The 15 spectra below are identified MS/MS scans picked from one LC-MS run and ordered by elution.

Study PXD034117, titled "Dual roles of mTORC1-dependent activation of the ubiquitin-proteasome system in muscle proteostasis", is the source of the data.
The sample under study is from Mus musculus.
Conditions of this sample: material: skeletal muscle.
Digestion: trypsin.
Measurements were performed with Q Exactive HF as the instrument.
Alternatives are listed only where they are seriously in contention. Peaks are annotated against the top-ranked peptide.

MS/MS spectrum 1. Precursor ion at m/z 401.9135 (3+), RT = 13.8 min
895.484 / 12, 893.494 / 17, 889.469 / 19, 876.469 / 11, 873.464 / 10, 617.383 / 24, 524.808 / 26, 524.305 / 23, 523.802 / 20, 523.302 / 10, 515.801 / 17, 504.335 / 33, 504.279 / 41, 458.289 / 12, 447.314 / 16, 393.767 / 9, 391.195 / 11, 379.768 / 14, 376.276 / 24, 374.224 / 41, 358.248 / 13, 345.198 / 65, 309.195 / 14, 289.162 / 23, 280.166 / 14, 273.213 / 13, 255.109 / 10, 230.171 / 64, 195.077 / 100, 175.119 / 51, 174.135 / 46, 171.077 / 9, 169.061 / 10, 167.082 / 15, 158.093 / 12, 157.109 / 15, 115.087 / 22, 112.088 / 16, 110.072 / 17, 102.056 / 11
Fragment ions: 175.119 is y1 +R | 289.162 is y3 +GG | 358.248 is b2(2+) +[TMT6plex]-K[TMT6plex]Q | 393.767 is b3(2+) +A | 458.289 is b4(2+) +E | 157.109 is y1-18 | 158.093 is y1-17 | 102.056 is imm(E) | 112.088 is imm(R-17) | 230.171 is whole tag
Interpretation: [TMT6plex]-K[TMT6plex]QAEGGR, 90%
Calculated monoisotopic mass: 1202.7137 Da; Bond coverage: 4 of 6

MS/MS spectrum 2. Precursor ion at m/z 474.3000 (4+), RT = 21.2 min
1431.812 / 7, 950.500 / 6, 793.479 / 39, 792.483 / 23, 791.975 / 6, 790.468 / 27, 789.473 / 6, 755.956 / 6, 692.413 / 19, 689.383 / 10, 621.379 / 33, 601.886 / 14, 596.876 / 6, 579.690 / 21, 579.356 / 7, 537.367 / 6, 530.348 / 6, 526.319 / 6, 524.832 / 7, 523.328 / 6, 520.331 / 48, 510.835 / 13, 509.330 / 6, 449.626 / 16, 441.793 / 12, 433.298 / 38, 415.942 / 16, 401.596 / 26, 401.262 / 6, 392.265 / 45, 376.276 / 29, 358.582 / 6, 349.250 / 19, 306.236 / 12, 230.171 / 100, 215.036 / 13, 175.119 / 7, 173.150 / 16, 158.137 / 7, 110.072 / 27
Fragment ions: 376.276 is y1 +K[TMT6plex] | 433.298 is y2 +G | 520.331 is y3 +S | 621.379 is y4 +T | 692.413 is y5 +A | 950.500 is y7 +EE | 537.367 is b3(2+) +[TMT6plex]-K[TMT6plex]K[TMT6plex]E | 358.582 is b3(3+) | 601.886 is b4(2+) +E | 401.596 is b4(3+) | 230.171 is whole tag
Interpretation: [TMT6plex]-K[TMT6plex]K[TMT6plex]EEATSGK[TMT6plex], 99%
Calculated monoisotopic mass: 1893.1707 Da; Bond coverage: 7 of 8

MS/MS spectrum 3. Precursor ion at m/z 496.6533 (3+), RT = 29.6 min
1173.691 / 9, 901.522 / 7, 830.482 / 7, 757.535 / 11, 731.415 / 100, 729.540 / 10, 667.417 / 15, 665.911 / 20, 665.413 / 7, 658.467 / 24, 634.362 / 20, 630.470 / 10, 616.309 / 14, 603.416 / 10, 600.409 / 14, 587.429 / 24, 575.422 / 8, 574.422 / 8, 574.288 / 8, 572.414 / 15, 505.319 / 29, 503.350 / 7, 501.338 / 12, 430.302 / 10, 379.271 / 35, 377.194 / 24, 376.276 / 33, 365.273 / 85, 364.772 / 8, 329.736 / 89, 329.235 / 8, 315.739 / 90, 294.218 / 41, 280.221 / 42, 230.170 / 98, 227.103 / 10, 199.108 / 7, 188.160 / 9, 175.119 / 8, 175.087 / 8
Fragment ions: 376.276 is y1 +K[TMT6plex] | 505.319 is y2 +E | 634.362 is y3 +E | 731.415 is y4 +P | 830.482 is y5 +V | 901.522 is y6 +A | 587.429 is b1 +[TMT6plex]-K[TMT6plex] | 294.218 is b1(2+) | 658.467 is b2 +A | 329.736 is b2(2+) | 757.535 is b3 +V | 379.271 is b3(2+) | 630.470 is a2 | 729.540 is a3 | 199.108 is int. PE-28 | 227.103 is int. PE | 230.170 is whole tag
Interpretation: [TMT6plex]-K[TMT6plex]AVPEEK[TMT6plex], 99%
Calculated monoisotopic mass: 1486.9328 Da; Bond coverage: 6 of 6

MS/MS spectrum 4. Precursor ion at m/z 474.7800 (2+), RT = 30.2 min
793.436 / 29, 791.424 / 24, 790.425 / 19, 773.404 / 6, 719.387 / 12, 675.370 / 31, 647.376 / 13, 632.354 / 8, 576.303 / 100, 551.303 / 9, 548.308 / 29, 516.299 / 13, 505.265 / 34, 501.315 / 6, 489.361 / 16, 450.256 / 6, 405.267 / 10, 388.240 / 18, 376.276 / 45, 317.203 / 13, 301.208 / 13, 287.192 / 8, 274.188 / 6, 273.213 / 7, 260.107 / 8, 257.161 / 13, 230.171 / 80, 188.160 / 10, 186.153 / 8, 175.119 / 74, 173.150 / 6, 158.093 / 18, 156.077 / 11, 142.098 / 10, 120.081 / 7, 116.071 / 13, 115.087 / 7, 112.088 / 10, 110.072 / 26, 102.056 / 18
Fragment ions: 175.119 is y1 +R | 274.188 is y2 +V | 501.315 is y5 +GAV | 632.354 is y6 +M | 317.203 is b1 +[TMT6plex]-S | 505.265 is b3 +MG | 576.303 is b4 +A | 675.370 is b5 +V | 158.093 is y1-17 | 257.161 is y2-17 | 548.308 is a4 | 647.376 is a5 | 260.107 is int. MGA | 112.088 is imm(R-17) | 230.171 is whole tag
Interpretation: [TMT6plex]-SMGAVVR, 99%
Calculated monoisotopic mass: 947.5425 Da; Bond coverage: 6 of 6

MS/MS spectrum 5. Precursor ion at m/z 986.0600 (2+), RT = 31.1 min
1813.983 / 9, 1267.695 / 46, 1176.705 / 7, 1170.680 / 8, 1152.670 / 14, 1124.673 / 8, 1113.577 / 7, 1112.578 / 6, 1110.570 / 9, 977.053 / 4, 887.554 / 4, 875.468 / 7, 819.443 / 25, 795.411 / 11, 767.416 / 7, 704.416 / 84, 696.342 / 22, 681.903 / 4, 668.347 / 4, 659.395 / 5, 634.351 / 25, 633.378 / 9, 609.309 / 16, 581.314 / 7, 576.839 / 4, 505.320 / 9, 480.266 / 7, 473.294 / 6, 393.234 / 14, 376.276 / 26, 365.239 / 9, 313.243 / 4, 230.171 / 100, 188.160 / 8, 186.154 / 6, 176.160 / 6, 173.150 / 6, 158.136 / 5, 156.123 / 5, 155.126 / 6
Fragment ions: 376.276 is y1 +K[TMT6plex] | 505.320 is y2 +E | 633.378 is y3 +Q | 704.416 is y4 +A | 819.443 is y5 +D | 1176.705 is y6 +K[TMT6plex] | 681.903 is y8(2+) +SV | 393.234 is b1 +[TMT6plex]-Y | 480.266 is b2 +S | 609.309 is b3 +E | 696.342 is b4 +S | 795.411 is b5 +V | 1152.670 is b6 +K[TMT6plex] | 576.839 is b6(2+) | 1267.695 is b7 +D | 634.351 is b7(2+) | 365.239 is a1 | 581.314 is a3 | 668.347 is a4 | 767.416 is a5 | 1124.673 is a6 | 977.053 is precursor-18(2+) | 473.294 is int. K[TMT6plex]D | 659.395 is int. SVK[TMT6plex]D | 230.171 is whole tag
Interpretation: [TMT6plex]-YSESVK[TMT6plex]DAQEK[TMT6plex], 99%
Calculated monoisotopic mass: 1970.0929 Da; Bond coverage: 10 of 10

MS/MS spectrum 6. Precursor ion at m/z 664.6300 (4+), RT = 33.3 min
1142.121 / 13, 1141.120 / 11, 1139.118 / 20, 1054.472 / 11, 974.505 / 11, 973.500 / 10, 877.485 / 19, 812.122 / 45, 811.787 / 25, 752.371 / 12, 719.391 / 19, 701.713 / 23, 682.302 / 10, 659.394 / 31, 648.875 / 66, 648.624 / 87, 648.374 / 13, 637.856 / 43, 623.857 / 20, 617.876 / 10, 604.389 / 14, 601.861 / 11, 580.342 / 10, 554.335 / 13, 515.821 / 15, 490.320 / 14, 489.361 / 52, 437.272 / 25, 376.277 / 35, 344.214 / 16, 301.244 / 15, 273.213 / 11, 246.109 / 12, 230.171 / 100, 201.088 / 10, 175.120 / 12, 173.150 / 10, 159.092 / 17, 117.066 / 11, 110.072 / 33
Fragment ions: 376.277 is y1 +K[TMT6plex] | 489.361 is y2 +L | 604.389 is y3 +D | 877.485 is y6 +GSE | 617.876 is y7(2+) +K[TMT6plex] | 344.214 is b1 +[TMT6plex]-N | 515.821 is b5(2+) | 580.342 is b6(2+) +E | 637.856 is b7(2+) +D | 648.624 is precursor-64(4+) | 230.171 is whole tag | 648.875 is precursor-64(4+) isotope
Interpretation: [TMT6plex]-NLK[TMT6plex]SEEDM[Oxidation]K[TMT6plex]GSEDLK[TMT6plex], 90%
Calculated monoisotopic mass: 2654.4608 Da; Bond coverage: 9 of 14

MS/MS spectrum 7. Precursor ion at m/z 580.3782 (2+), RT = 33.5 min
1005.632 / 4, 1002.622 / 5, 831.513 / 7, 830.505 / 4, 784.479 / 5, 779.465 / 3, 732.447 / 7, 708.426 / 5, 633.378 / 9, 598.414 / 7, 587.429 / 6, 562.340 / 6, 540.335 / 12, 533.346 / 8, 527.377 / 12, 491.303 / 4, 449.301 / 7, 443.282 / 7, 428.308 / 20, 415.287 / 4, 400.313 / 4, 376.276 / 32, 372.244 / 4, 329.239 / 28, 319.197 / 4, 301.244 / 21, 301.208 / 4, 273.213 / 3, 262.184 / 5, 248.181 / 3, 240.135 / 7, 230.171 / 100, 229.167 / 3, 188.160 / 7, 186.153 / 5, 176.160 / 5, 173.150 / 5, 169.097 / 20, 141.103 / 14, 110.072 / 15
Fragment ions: 376.276 is y1 +K[TMT6plex] | 491.303 is y2 +D | 562.340 is y3 +A | 633.378 is y4 +A | 732.447 is y5 +V | 831.513 is y6 +V | 329.239 is b1 +[TMT6plex]-V | 428.308 is b2 +V | 527.377 is b3 +V | 598.414 is b4 +A | 784.479 is b6 +AD | 301.244 is a1 | 400.313 is a2 | 230.171 is whole tag
Interpretation: [TMT6plex]-VVVAADK[TMT6plex], 99%
Calculated monoisotopic mass: 1158.7378 Da; Bond coverage: 6 of 6

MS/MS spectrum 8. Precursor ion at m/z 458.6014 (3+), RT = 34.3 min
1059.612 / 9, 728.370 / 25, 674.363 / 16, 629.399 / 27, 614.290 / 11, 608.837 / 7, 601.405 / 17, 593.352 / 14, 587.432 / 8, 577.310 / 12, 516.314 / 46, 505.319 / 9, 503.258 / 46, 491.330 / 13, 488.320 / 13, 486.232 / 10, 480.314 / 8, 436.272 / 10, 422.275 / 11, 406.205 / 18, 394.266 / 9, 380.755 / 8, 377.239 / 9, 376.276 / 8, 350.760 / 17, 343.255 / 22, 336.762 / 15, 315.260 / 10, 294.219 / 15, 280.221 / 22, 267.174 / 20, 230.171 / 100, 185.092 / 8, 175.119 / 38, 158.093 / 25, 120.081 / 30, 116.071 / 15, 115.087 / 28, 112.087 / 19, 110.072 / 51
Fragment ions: 175.119 is y1 +R | 406.205 is y4 +SSG | 503.258 is y5 +P | 728.370 is y7 +PQ | 377.239 is b1 +[TMT6plex]-F | 267.174 is b2(2+) +R | 436.272 is b5(2+) +LPQ | 158.093 is y1-17 | 486.232 is y5-17 | 614.290 is y6-17 | 516.314 is b2-17 | 629.399 is b3-17 | 112.087 is imm(R-17) | 120.081 is imm(F) | 230.171 is whole tag
Interpretation: [TMT6plex]-FRLPQPSSGR, 99%
Calculated monoisotopic mass: 1372.7778 Da; Bond coverage: 6 of 9

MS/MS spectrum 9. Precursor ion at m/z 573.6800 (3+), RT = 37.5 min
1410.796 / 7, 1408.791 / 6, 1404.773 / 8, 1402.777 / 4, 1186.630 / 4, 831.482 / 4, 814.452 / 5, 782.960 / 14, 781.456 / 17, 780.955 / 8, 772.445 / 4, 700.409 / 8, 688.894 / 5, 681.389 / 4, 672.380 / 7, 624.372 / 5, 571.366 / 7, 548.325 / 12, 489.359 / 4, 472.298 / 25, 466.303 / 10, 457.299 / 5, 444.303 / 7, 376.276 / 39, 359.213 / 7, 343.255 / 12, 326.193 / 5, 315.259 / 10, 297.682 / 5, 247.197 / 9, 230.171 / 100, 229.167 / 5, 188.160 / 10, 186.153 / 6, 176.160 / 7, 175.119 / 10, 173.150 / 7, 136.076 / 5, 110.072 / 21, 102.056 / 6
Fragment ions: 376.276 is y1 +K[TMT6plex] | 548.325 is y3 +GD | 624.372 is y7(2+) | 688.894 is y8(2+) +E | 343.255 is b1 +[TMT6plex]-L | 472.298 is b2 +E | 571.366 is b3 +V | 700.409 is b4 +E | 814.452 is b5 +N | 672.380 is b8(2+) +K[TMT6plex]GD | 315.259 is a1 | 444.303 is a2 | 102.056 is imm(E) | 230.171 is whole tag
Interpretation: [TMT6plex]-LEVENK[TMT6plex]GDK[TMT6plex], 99%
Calculated monoisotopic mass: 1718.0183 Da; Bond coverage: 7 of 8

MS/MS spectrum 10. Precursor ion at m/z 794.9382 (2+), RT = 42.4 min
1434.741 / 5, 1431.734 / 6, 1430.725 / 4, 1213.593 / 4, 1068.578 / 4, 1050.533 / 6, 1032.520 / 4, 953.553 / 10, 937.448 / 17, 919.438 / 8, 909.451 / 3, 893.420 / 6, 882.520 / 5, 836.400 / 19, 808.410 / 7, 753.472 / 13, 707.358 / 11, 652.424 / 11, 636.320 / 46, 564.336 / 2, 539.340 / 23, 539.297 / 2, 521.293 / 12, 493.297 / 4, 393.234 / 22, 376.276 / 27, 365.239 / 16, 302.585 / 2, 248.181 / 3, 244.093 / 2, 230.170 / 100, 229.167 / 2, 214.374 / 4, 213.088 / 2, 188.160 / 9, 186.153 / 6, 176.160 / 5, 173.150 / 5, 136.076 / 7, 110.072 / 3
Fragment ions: 376.276 is y1 +K[TMT6plex] | 539.340 is y2 +Y | 652.424 is y3 +L | 753.472 is y4 +T | 882.520 is y5 +E | 953.553 is y6 +A | 1068.578 is y7 +D | 393.234 is b1 +[TMT6plex]-Y | 521.293 is b2 +Q | 636.320 is b3 +D | 707.358 is b4 +A | 836.400 is b5 +E | 937.448 is b6 +T | 1050.533 is b7 +L | 1213.593 is b8 +Y | 919.438 is b6-18 | 1032.520 is b7-18 | 365.239 is a1 | 493.297 is a2 | 808.410 is a5 | 909.451 is a6 | 244.093 is int. QD | 136.076 is imm(Y) | 230.170 is whole tag
Interpretation: [TMT6plex]-YQDAETLYK[TMT6plex], 99%
Calculated monoisotopic mass: 1587.8550 Da; Bond coverage: 8 of 8

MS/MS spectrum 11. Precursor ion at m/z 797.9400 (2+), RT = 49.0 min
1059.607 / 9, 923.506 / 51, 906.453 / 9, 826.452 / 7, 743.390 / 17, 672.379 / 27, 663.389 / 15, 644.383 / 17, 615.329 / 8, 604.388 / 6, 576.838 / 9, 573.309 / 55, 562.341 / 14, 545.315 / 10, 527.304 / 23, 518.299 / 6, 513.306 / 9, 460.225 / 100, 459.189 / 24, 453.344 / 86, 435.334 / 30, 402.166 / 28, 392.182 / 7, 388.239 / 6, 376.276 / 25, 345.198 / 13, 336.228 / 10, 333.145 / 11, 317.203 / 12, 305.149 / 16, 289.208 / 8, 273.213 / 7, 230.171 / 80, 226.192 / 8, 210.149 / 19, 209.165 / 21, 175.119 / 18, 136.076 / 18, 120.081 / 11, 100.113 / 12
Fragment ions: 376.276 is y1 +K[TMT6plex] | 562.341 is y3 +GE | 663.389 is y4 +T | 826.452 is y5 +Y | 923.506 is y6 +P | 345.198 is b1 +[TMT6plex]-D | 460.225 is b2 +D | 573.309 is b3 +L | 672.379 is b4 +V | 317.203 is a1 | 545.315 is a3 | 644.383 is a4 | 136.076 is imm(Y) | 230.171 is whole tag
Interpretation: [TMT6plex]-DDLVPYTGEK[TMT6plex], 99%
Calculated monoisotopic mass: 1593.8656 Da; Bond coverage: 8 of 9

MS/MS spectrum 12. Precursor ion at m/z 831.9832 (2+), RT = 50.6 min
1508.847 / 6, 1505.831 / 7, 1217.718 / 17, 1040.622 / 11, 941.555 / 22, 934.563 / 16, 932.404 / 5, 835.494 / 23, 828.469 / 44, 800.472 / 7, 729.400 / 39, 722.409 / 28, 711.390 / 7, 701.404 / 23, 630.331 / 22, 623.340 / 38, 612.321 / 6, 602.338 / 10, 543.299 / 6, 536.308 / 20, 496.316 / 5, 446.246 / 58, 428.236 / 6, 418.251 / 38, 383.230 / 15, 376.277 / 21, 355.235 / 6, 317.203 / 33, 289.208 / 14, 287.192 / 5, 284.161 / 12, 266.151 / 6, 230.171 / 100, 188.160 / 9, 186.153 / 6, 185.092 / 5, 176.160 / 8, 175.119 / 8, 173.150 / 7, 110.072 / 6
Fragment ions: 376.277 is y1 +K[TMT6plex] | 536.308 is y2 +C[Carbamidomethyl] | 623.340 is y3 +S | 722.409 is y4 +V | 835.494 is y5 +I | 418.251 is y5(2+) | 934.563 is y6 +V | 1217.718 is y9 +PSV | 317.203 is b1 +[TMT6plex]-S | 446.246 is b2 +E | 543.299 is b3 +P | 630.331 is b4 +S | 729.400 is b5 +V | 828.469 is b6 +V | 941.555 is b7 +I | 1040.622 is b8 +V | 428.236 is b2-18 | 612.321 is b4-18 | 711.390 is b5-18 | 289.208 is a1 | 602.338 is a4 | 701.404 is a5 | 800.472 is a6 | 185.092 is int. PS | 266.151 is int. PSV-18 | 284.161 is int. PSV | 383.230 is int. PSVV | 496.316 is int. PSVVI | 230.171 is whole tag
Interpretation: [TMT6plex]-SEPSVVIVSC[Carbamidomethyl]K[TMT6plex], 99%
Calculated monoisotopic mass: 1661.9428 Da; Bond coverage: 10 of 10

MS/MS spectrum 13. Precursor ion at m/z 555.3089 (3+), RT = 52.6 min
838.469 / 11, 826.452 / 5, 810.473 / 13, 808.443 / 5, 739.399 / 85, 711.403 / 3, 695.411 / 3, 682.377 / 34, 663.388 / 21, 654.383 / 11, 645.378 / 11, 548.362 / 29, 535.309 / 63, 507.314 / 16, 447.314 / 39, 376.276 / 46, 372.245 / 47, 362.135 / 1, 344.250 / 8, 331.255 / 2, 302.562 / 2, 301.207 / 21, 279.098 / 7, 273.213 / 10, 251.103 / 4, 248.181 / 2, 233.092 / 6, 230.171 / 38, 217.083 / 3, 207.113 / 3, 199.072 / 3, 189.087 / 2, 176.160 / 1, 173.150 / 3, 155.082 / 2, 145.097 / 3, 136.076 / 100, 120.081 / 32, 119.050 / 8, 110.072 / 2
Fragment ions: 376.276 is y1 +K[TMT6plex] | 447.314 is y2 +A | 548.362 is y3 +T | 663.388 is y4 +D | 826.452 is y5 +Y | 301.207 is b1 +[TMT6plex]-A | 372.245 is b2 +A | 535.309 is b3 +Y | 682.377 is b4 +F | 739.399 is b5 +G | 838.469 is b6 +V | 645.378 is y4-18 | 808.443 is y5-18 | 273.213 is a1 | 344.250 is a2 | 507.314 is a3 | 654.383 is a4 | 711.403 is a5 | 810.473 is a6 | 189.087 is int. DT-28 | 199.072 is int. DT-18 | 217.083 is int. DT | 251.103 is int. YD-28 | 279.098 is int. YD | 120.081 is imm(F) | 136.076 is imm(Y) | 230.171 is whole tag
Interpretation: [TMT6plex]-AAYFGVYDTAK[TMT6plex], 99%
Calculated monoisotopic mass: 1662.9023 Da; Bond coverage: 10 of 10

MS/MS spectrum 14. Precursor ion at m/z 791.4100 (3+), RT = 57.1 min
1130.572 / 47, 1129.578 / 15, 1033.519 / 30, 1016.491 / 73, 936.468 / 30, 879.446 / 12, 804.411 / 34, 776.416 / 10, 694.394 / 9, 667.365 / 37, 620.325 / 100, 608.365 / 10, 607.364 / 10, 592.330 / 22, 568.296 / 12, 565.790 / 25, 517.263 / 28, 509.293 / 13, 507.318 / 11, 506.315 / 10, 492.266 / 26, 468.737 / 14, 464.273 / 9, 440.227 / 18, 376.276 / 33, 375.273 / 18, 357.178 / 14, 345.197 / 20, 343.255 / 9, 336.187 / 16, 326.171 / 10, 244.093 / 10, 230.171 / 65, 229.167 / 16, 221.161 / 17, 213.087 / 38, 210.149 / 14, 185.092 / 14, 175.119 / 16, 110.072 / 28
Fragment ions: 175.119 is y1 +R | 568.296 is y4 +QHQ | 667.365 is y5 +V | 879.446 is y7 +PD | 440.227 is y7(2+) | 936.468 is y8 +G | 468.737 is y8(2+) | 1033.519 is y9 +P | 517.263 is y9(2+) | 1130.572 is y10 +P | 565.790 is y10(2+) | 345.197 is b1 +[TMT6plex]-D | 492.266 is b2 +F | 620.325 is b3 +Q | 804.411 is b5 +PS | 1016.491 is b7 +PD | 1129.578 is b8 +L | 464.273 is a2 | 592.330 is a3 | 776.416 is a5 | 185.092 is int. PS | 213.087 is int. PD | 326.171 is int. PDL | 110.072 is imm(H) | 230.171 is whole tag
Interpretation: [TMT6plex]-DFQPSPDLIPPGPDVQHQR, 90%
Calculated monoisotopic mass: 2371.2123 Da; Bond coverage: 13 of 18

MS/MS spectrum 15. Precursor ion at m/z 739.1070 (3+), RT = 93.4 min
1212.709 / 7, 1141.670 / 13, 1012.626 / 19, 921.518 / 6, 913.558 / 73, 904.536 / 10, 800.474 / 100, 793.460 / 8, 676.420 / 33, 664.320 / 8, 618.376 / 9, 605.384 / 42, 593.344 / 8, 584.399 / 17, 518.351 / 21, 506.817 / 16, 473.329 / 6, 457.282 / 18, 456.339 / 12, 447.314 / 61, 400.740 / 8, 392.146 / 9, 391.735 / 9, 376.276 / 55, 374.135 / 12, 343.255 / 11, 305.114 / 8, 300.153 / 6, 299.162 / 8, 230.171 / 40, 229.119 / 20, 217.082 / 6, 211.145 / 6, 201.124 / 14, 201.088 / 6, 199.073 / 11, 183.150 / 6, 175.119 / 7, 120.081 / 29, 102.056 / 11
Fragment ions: 376.276 is y1 +K[TMT6plex] | 447.314 is y2 +A | 518.351 is y3 +A | 605.384 is y4 +S | 676.420 is y5 +A | 904.536 is y7 +DI | 343.255 is b1 +[TMT6plex]-I | 456.339 is b2 +L | 584.399 is b3 +Q | 800.474 is b5 +TD | 913.558 is b6 +I | 1012.626 is b7 +V | 1141.670 is b8 +E | 1212.709 is b9 +A | 593.344 is y10-18(2+) | 199.073 is int. TD-18 | 201.088 is int. EA | 201.124 is int. DI-28 | 217.082 is int. TD | 229.119 is int. DI | 102.056 is imm(E) | 230.171 is whole tag
Interpretation: [TMT6plex]-ILQTDIVEAVDIASAAK[TMT6plex], 99%
Calculated monoisotopic mass: 2214.2877 Da; Bond coverage: 14 of 16